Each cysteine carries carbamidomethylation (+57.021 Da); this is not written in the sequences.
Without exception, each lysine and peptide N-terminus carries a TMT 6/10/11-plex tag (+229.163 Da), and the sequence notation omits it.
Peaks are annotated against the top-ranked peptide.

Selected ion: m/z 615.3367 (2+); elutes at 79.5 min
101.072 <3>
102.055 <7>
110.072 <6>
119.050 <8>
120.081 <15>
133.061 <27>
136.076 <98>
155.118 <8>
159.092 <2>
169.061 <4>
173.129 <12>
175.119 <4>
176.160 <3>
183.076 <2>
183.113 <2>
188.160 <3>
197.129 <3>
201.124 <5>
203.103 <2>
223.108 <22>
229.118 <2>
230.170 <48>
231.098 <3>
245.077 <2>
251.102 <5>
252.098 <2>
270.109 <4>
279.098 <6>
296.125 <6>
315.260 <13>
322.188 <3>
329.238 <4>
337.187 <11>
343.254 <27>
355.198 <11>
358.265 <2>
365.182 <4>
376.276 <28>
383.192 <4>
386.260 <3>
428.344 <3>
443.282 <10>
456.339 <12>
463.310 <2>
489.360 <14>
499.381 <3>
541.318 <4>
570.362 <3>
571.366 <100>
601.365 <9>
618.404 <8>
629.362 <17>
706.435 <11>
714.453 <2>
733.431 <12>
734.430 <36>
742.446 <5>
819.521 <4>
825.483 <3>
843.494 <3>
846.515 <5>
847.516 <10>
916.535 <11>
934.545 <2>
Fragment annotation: y1 +N (133.061) | y2 +Y (296.125) | b1 +L (343.254) | b2 +I (456.339) | b3 +D (571.366) | b4 +Y (734.430) | b5 +L (847.516) | b6 +S (934.545) | y2-NH3 (279.098) | b6-H2O (916.535) | a1 (315.260) | a2 (428.344) | a4 (706.435) | a5 (819.521) | internal LS-CO (173.129) | internal LS-H2O (183.113) | internal LS (201.124) | internal SY-CO (223.108) | internal ID (229.118) | internal SY (251.102) | Imm-Y (136.076) | intact tag (230.170)
Proposed sequence: LIDYLSYN
Assignment confidence: 0.99
Mass error: +3.7 ppm
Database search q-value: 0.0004
Precursor neutral mass: 1228.659 Da
Order not fixed by the main ion series: none

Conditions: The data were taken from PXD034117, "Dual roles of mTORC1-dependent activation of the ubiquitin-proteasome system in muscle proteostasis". The sample was sourced from Mus musculus. Conditions of this sample: material: skeletal muscle. Enzyme: trypsin. Analysis was carried out on Q Exactive HF.